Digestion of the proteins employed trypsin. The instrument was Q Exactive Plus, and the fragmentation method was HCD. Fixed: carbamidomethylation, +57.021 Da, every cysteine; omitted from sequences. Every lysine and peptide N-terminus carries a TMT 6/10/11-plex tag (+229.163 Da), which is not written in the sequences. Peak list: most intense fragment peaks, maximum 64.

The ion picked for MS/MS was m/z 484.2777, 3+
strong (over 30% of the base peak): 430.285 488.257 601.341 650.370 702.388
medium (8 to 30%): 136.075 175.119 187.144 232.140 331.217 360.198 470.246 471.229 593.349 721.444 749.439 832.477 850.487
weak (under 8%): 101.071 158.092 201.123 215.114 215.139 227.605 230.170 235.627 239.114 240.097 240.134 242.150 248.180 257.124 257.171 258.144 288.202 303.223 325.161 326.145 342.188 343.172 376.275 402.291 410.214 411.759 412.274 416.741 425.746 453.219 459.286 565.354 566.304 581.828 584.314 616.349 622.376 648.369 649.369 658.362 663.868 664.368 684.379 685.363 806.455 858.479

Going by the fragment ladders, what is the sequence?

Precursor (3+) at m/z 484.2777: neutral mass 1449.811 Da.

Beginning at water plus a proton (19.018), read the y ions from the C-terminus:
y1 175.119: +156.101 = R
y2 232.140: +57.021 = G
y3 360.198: +128.058 = Q
y4 488.257: +128.059 = Q
y5 601.341: +113.084 = L/I
y6 702.388: +101.047 = T
y? 858.479: +156.091 = a gap that may be R, or G + V (this step gives no order)
Gap from the last y ion to MH+: 592.34 = an open gap

b series, read from the N-terminus, beginning at a proton (1.007):
b1 331.217: +330.210 = T with the terminal +229.16
b2 430.285: +99.068 = V
b3 593.349: +163.064 = Y
b4 650.370: +57.021 = G
b5 749.439: +99.069 = V
b6 850.487: +101.048 = T

The spectrum is assigned to TVYGVTLQQGR, calculated mass 1449.814 Da. Note that the steps do not separate L from I.

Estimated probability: 0.99
Peak identities:
- 101.071: immonium Q
- 136.075: immonium Y
- 158.092: y1-NH3
- 175.119: y1
- 187.144: int(TL-CO)
- 201.123: int(VT)
- 215.114: y2-NH3
- 215.139: int(TL)
- 230.170: cleaved tag
- 232.140: y2
- 240.134: int(GVT-H2O)
- 242.150: int(LQ)
- 257.124: int(QQ)
- 258.144: int(GVT)
- 303.223: a1
- 331.217: b1
- 342.188: y3-H2O
- 343.172: y3-NH3
- 360.198: y3
- 402.291: a2
- 412.274: b2-H2O
- 430.285: b2
- 470.246: y4-H2O
- 471.229: y4-NH3
- 488.257: y4
- 565.354: a3
- 584.314: y5-NH3
- 593.349: b3
- 601.341: y5
- 622.376: a4
- 650.370: b4
- 684.379: y6-H2O
- 685.363: y6-NH3
- 702.388: y6
- 721.444: a5
- 749.439: b5
- 832.477: b6-H2O
- 850.487: b6
- 858.479: y8